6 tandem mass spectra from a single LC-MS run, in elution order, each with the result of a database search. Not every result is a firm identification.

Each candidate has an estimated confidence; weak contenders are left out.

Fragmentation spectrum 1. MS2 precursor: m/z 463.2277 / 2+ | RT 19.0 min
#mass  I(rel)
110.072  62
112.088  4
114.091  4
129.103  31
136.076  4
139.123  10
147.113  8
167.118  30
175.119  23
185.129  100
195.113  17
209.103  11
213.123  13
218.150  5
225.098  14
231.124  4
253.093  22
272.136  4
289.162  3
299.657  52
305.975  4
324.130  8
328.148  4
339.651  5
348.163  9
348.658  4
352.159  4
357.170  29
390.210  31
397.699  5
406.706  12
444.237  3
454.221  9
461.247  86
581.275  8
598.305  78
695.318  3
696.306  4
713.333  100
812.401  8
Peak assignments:
175.119,y1
289.162,y2
390.210,y3
461.247,y4
231.124,y4(2+)
598.305,y5
299.657,y5(2+)
713.333,y6
357.170,y6(2+)
812.401,y7
406.706,y7(2+)
213.123,b2
328.148,b3
272.136,y2-NH3
581.275,y5-NH3
695.318,y6-H2O
696.306,y6-NH3
348.163,y6-H2O(2+)
348.658,y6-NH3(2+)
397.699,y7-H2O(2+)
195.113,b2-H2O
185.129,a2
454.221,p-H2O(2+)
209.103,int HA
225.098,int DH-CO
253.093,int DH
324.130,int DHA
352.159,int VDH
110.072,H immonium
112.088,R-NH3 immonium
Candidate peptides:
- (ac)-AVDHATNR: 85%
- other: 15%
Modified residues: acetylation on the N-terminus; Matched intensity: 87%; Bond coverage: 7 of 7

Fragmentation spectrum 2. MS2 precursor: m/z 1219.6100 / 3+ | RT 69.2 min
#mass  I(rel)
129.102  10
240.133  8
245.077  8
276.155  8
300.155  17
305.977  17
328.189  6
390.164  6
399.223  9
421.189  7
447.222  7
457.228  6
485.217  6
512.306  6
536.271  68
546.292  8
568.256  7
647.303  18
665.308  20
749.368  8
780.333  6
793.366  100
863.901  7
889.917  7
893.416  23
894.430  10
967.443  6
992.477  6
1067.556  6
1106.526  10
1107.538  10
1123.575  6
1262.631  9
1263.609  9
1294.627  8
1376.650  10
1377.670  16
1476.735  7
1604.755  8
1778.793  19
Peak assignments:
276.155,y2
536.271,y4
665.308,y5
780.333,y6
893.416,y7
447.222,y7(2+)
992.477,y8
1106.526,y9
1262.631,y11
1376.650,y12
1604.755,y14
1294.627,y23(2+)
300.155,b6(2+)
1123.575,b12
129.102,y1-H2O
647.303,y5-H2O
1377.670,y25-H2O(2+)
245.077,int ED
390.164,int EPY
457.228,int EDVI
1107.538,y9 13C
Candidate peptides:
- EVQKGGPADLAGLEDEDVIIEVNGVNVLDEPYEK picked at isotope +3: 85%
- other: 15%
Modified residues: none; Matched intensity: 53%; Bond coverage: 13 of 33

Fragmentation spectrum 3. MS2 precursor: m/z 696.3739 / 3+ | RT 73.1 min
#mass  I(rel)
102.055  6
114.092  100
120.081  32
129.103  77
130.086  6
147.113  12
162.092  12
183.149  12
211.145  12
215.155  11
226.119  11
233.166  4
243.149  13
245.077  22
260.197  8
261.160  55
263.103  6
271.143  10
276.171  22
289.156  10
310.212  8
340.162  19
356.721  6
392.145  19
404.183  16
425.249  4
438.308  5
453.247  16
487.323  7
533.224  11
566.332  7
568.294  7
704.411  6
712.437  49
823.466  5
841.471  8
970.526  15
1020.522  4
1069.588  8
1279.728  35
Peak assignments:
147.113,y1
260.197,y2
487.323,y4
712.437,y6
356.721,y6(2+)
841.471,y7
970.526,y8
1069.588,y9
1279.728,y11
704.411,y12(2+)
289.156,b2
404.183,b3
533.224,b4
129.103,y1-H2O
130.086,y1-NH3
823.466,y7-H2O
271.143,b2-H2O
114.092,a1
261.160,a2
183.149,int PL-CO
211.145,int PL
226.119,int PQ
245.077,int DE
263.103,int FD
276.171,int FK
310.212,int PLV
340.162,int PQN
392.145,int FDE
438.308,int KPLV
453.247,int PQNL
566.332,int PQNLI
568.294,int PLVEE
102.055,E immonium
120.081,F immonium
Candidate peptides:
- (ac)-VFDEFKPLVEEPQNLIK: 90%
Modified residues: acetylation on the N-terminus; Matched intensity: 93%; Bond coverage: 12 of 16

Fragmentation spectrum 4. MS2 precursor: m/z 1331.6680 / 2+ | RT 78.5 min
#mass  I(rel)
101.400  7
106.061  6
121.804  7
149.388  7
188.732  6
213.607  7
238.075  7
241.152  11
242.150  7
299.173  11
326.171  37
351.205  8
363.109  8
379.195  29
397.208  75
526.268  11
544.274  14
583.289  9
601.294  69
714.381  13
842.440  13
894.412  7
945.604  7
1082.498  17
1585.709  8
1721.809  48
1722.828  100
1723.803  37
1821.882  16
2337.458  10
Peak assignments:
1082.498,y9
1721.809,y16
326.171,b3
397.208,b4
544.274,b5
601.294,b6
714.381,b7
842.440,b8
379.195,b4-H2O
526.268,b5-H2O
583.289,b6-H2O
241.152,a2
242.150,int LQ
299.173,int GLQ
Candidate peptides:
- (+26)-ELGAFGLQVPSELGGVGLC(cam)NTQYAR: 40%
- other: 60%

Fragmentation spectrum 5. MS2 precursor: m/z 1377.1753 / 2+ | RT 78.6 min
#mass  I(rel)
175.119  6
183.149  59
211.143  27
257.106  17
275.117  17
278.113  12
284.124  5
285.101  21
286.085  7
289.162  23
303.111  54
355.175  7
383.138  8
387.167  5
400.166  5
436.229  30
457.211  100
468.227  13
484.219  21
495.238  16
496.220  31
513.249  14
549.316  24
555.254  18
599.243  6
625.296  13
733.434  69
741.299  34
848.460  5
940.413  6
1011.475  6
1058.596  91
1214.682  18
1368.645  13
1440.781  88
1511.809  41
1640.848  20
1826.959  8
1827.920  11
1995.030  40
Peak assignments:
175.119,y1
289.162,y3
436.229,y4
549.316,y5
733.434,y7
848.460,y8
1058.596,y10
1214.682,y12
1440.781,y14
1511.809,y15
1640.848,y16
1826.959,y17
1995.030,y19
303.111,b2
400.166,b3
513.249,b4
285.101,b2-H2O
286.085,b2-NH3
383.138,b3-NH3
495.238,b4-H2O
496.220,b4-NH3
741.299,b6-H2O
275.117,a2
1368.645,p-NH3(2+)
183.149,int PI-CO
211.143,int PI
284.124,int DPA
355.175,int PAW
387.167,int AWE
457.211,int PIMD
484.219,int PAWE
555.254,int PAWEA
625.296,int PIMDPA
Candidate peptides:
- QC(pam)PIMDPAWEAPEGVPIDAIIFGGR: 75%
- other: 25%

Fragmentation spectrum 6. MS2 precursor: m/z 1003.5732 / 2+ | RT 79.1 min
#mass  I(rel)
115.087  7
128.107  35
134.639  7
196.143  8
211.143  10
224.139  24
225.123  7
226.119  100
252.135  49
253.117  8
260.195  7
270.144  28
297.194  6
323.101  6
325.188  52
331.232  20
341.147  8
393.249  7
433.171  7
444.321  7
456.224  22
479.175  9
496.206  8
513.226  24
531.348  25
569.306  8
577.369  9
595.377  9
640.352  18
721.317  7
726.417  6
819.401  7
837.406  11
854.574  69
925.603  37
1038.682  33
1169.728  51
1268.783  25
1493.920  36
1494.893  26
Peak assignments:
260.195,y2
331.232,y3
444.321,y4
531.348,y5
854.574,y8
925.603,y9
1038.682,y10
1169.728,y11
1268.783,y12
1493.920,y14
270.144,b2
513.226,b4
837.406,b7
252.135,b2-H2O
253.117,b2-NH3
496.206,b4-NH3
721.317,b6-NH3
819.401,b7-H2O
128.107,a1
211.143,int PL
226.119,int PQ
325.188,int PQV
456.224,int PQVM
569.306,int PQVML
595.377,int PLISIA
Candidate peptides:
- (ac)-INQDPQVMLAPLISIALK: 45%
- other: 55%

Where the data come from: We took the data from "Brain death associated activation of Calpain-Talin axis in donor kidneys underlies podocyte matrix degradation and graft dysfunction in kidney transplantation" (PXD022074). Taxonomy: Homo sapiens. The sample: run type: fraction series; material: kidney cortex biopsy, pooled; fraction: gel slice 11. The protease used was trypsin. The instrument in this experiment was Q Exactive HF.